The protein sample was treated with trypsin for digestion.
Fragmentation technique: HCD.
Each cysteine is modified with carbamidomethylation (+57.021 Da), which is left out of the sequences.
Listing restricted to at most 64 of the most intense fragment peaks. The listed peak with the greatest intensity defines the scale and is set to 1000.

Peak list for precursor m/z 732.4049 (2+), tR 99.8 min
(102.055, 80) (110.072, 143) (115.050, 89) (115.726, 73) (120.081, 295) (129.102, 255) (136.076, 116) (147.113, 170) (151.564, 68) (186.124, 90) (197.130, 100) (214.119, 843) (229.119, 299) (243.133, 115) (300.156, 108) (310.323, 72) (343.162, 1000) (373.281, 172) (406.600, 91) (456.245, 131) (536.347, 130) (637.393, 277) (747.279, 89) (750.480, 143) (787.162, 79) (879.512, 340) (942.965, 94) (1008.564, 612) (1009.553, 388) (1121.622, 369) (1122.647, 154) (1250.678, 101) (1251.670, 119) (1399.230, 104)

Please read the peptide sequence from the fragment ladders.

The precursor has m/z 732.4049 and charge 2+, which gives a neutral mass of 1462.795 Da.

Stepping through the y ions from the C-terminus, beginning from water plus a proton (19.018):
y1 147.113: +128.095 = K
y3 373.281: +226.168 = perhaps L/I + L/I
y4 536.347: +163.066 = Y
y5 637.393: +101.046 = T
y6 750.480: +113.087 = L/I
y7 879.512: +129.032 = E
y8 1008.564: +129.052 = E
y10 1250.678: +242.114 = maybe E + L/I, or N + Q; order not shown
Final y -> MH+: 213.12 = maybe G + R, or N + V; order not shown

With a proton (1.007) as the starting point, the b ladder from the N-terminus reads:
b? 115.050: +114.043 = perhaps N, or G + G
b? 214.119: +99.069 = V
b? 343.162: +129.043 = E
b? 456.245: +113.083 = L/I

That gives {114.043}VELEELTY{226.168}K; these steps do not settle the rest. L = Leu or Ile.

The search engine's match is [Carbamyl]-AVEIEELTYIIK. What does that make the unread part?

114.043: [Carbamyl]-A, 114.043 by calculation
226.168: II, 226.168 by calculation
The whole peptide comes to 1462.792 Da, against 1462.795 measured.

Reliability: 99%
Fragment matches:
  102.055 immonium E
  115.050 b1
  129.102 y1-H2O
  136.076 immonium Y
  147.113 y1
  186.124 a2
  214.119 b2
  229.119 internal-VE
  243.133 internal-EI
  343.162 b3
  373.281 y3
  456.245 b4
  536.347 y4
  637.393 y5
  750.480 y6
  879.512 y7
  1008.564 y8
  1250.678 y10